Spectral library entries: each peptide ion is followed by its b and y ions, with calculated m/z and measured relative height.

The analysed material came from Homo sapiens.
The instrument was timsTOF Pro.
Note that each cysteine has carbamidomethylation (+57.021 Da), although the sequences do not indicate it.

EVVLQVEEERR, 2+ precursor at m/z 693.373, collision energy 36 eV
[441.271,999] "b4"|[229.118,849] "b2"|[460.263,756] "y3"|[718.348,618] "y5"|
[589.305,549] "y4"|[331.220,537] "y2"|[1157.627,500] "y9"|[569.329,418] "b5"|
[945.475,406] "y7"|[797.440,393] "b7"|[1211.627,356] "b10"|[1055.526,343] "b9"|
[1058.559,281] "y8"|[817.416,212] "y6"

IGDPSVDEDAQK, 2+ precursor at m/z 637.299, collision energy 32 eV
[461.235,999] "y4"|[286.140,715] "b3"|[590.278,704] "y5"|[988.458,426] "y9"|
[470.225,380] "b5"|[1103.485,380] "y10"|[705.305,352] "y6"|[1160.507,346] "y11"|
[804.373,238] "y7"|[891.405,153] "y8"

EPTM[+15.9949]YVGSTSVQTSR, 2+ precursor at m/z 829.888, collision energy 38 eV
[328.150,999] "b3"|[737.317,757] "b6"|[262.151,749] "y2"|[778.405,702] "y7"|
[491.257,687] "y4"|[677.358,617] "y6"|[1331.626,617] "y12"|[1168.519,609] "b11"|
[363.199,515] "y3"|[1021.527,515] "y10"|[1184.591,453] "y11"|[922.459,390] "y9"|
[865.437,78] "y8"

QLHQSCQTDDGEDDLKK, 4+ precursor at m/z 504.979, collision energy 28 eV
[747.388,999] "y6"|[919.437,872] "y8"|[374.198,733] "y6++"|[754.330,627] "b6"|
[618.346,563] "y5"|[568.259,494] "y10++"|[388.292,468] "y3"|[379.209,367] "b3"|
[507.267,303] "b4"|[1034.464,298] "y9"|[594.299,287] "b5"|[882.389,229] "b7"|
[804.410,207] "y7"|[503.319,101] "y4"

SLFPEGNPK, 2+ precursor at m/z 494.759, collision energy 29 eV
[415.230,999] "y4"|[641.325,977] "y6"|[788.394,497] "y7"|[544.273,377] "y5"|
[358.208,186] "y3"

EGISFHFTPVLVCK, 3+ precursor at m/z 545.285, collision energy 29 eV
[550.800,999] "y9++"|[724.392,875] "y12++"|[618.364,716] "y5"|[519.296,681] "y4"|
[406.212,636] "y3"|[667.850,577] "y11++"|[752.903,532] "y13++"|[1100.592,527] "y9"|
[624.334,507] "y10++"|[816.465,462] "y7"|[307.143,422] "y2"|[715.417,422] "y6"|
[1327.704,378] "b12"|[919.431,353] "b8"

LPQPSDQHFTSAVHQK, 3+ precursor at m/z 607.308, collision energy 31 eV
[741.360,999] "y13++"|[692.834,863] "y12++"|[805.390,560] "y14++"|[917.484,355] "y8"|
[412.230,350] "y3"|[649.318,345] "y11++"|[853.916,336] "y15++"|[511.299,331] "y4"|
[669.368,318] "y6"|[766.373,266] "b7"|[1054.543,177] "y9"|[770.416,163] "y7"|
[638.314,107] "b6"

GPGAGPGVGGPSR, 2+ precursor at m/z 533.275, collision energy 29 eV
[783.411,999] "y9"|[726.389,955] "y8"|[629.337,831] "y7"|[283.140,707] "b4"|
[212.103,669] "b3"|[854.448,340] "y10"|[911.469,340] "y11"|[572.315,326] "y6"|
[340.162,312] "b5"|[359.204,306] "y3"|[650.326,292] "b9"|[473.247,285] "y5"|
[593.304,240] "b8"

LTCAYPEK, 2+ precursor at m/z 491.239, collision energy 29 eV
[767.339,999] "y6"|[607.309,949] "y5"|[536.271,848] "y4"|[446.207,767] "b4"|
[373.208,686] "y3"|[868.387,676] "y7"

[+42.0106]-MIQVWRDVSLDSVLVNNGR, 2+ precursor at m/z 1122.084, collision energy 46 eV
[973.506,999] "y9"|[1472.720,413] "b12"|[559.295,377] "y5"|[771.447,346] "y7"|
[1270.661,253] "b10"|[672.379,213] "y6"|[858.479,200] "y8"

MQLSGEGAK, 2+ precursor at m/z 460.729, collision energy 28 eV
[661.352,999] "y7"|[703.308,476] "b7"|[548.267,423] "y6"|[461.235,391] "y5"|
[275.171,325] "y3"|[260.106,204] "b2"|[373.190,196] "b3"|[218.150,182] "y2"|
[460.222,169] "b4"|[404.214,140] "y4"|[789.410,55] "y8"

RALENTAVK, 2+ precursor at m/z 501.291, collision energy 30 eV
[855.468,999] "b8"|[418.266,875] "y4"|[774.436,822] "y7"|[756.400,804] "b7"|
[685.363,796] "b6"|[584.315,778] "b5"|[470.272,742] "b4"|[661.352,707] "y6"

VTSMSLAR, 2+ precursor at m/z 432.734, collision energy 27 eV
[765.392,999] "y7"|[664.345,627] "y6"|[446.272,591] "y4"|[359.240,579] "y3"|
[577.313,481] "y5"|[246.156,280] "y2"